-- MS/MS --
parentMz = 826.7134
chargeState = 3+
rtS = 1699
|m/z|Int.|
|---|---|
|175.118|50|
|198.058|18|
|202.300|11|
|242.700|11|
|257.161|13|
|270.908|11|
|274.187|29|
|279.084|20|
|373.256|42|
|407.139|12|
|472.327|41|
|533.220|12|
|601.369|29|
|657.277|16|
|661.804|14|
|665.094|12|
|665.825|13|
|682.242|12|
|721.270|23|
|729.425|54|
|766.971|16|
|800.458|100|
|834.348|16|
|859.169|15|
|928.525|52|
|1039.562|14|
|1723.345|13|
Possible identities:
* M(ox)MQGQEITEEDNQQAQEVVVR [55%]
* MM(ox)QGQEITEEDNQQAQEVVVR [45%]
Precursor neutral mass: 2477.118 Da
Peak assignments (first sequence):
mz,ion
175.118,y1
257.161,y2-17
274.187,y2
279.084,b2
373.256,y3
407.139,b3
472.327,y4
601.369,y5
721.270,b6
729.425,y6
800.458,y7
834.348,b7
928.525,y8
1039.562,y9-17

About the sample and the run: Digestion enzyme: trypsin. These are HCD spectra acquired on Q Exactive HF.